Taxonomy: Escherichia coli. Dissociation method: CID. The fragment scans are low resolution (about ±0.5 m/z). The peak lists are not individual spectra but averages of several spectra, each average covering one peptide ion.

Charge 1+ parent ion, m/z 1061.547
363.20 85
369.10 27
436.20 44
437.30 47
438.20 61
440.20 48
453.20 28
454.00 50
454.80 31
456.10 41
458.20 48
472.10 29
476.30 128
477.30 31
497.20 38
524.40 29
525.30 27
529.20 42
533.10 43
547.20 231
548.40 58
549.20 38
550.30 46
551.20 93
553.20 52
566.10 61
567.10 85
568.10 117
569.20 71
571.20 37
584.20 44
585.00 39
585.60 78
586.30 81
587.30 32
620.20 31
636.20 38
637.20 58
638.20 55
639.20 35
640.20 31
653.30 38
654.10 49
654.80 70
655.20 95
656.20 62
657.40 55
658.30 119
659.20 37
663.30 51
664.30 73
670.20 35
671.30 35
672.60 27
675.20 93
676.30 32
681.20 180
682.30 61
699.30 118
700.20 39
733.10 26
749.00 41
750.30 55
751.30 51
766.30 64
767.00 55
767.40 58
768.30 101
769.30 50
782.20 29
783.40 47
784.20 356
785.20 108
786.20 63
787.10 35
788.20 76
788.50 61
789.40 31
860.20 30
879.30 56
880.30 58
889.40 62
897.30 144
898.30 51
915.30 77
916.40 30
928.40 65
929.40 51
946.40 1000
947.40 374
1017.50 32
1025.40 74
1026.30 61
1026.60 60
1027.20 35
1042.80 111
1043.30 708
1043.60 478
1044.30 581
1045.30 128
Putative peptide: DGTLQALSEK, probability 99%
PTMs: none
Monoisotopic mass: 1060.5401 Da
Order taken from the database: G2-L4, S8-K10
Matched peaks: 946.40 y9 | 1043.30 precursor-H2O | 947.40 y9 isotope | 547.20 y5 | 681.20 b7-H2O | 897.30 b9-H2O | 476.30 y4 | 658.30 y6-NH3 | 699.30 b7 | 568.10 b6-H2O | 768.30 b8-H2O | 675.20 y6 | 363.20 y3 | 586.30 b6 | 682.30 b7-H2O isotope | 898.30 b9-H2O isotope | 769.30 b8-H2O isotope | 700.20 b7 isotope | 659.20 y6-NH3 isotope | 587.30 b6 isotope | 676.30 y6 isotope | 477.30 y4 isotope